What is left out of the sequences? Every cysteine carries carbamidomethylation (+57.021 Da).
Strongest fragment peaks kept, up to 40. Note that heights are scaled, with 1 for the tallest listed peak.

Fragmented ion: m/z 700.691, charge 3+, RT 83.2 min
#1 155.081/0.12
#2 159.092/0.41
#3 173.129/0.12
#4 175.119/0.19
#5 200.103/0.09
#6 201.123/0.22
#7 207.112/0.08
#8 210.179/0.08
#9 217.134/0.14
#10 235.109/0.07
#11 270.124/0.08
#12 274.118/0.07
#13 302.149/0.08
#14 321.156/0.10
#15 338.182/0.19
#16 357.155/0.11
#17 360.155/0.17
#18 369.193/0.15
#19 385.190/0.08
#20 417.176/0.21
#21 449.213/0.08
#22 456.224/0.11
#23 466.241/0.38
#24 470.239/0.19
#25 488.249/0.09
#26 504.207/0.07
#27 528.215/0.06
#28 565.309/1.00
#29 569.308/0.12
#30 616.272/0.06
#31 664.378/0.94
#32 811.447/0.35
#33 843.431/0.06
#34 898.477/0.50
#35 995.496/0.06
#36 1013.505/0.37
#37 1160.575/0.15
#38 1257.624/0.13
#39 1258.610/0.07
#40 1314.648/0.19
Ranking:
  LSWTVAQGPFDSFVVQYR | very strong
PTMs: none; Molecular formula: C99H142N24O27; Cleavages seen: 13 of 17; Order not shown by the fragments: L1-S2, W3-T4, V5-Q7
Matched peaks: 175.12 = y1; 338.18 = y2; 466.24 = y3; 565.31 = y4; 664.38 = y5; 811.45 = y6; 898.48 = y7; 1013.51 = y8; 1160.58 = y9; 1257.62 = y10; 1314.65 = y11; 201.12 = b2; 488.25 = b4; 843.43 = b8; 321.16 = y2-NH3; 449.21 = y3-NH3; 995.50 = y8-H2O; 369.19 = b3-H2O; 470.24 = b4-H2O; 569.31 = b5-H2O; 173.13 = a2; 155.08 = int(GP); 200.10 = int(AQ); 207.11 = int(SF-CO); 235.11 = int(SF); 274.12 = int(SW); 302.15 = int(GPF); 360.16 = int(PFD); 417.18 = int(GPFD); 159.09 = Imm-W

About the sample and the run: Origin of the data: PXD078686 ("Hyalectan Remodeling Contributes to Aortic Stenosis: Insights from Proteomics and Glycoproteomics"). Taxon: Homo sapiens. Digestion was done with trypsin. How were the spectra acquired? On Q Exactive HF, using HCD.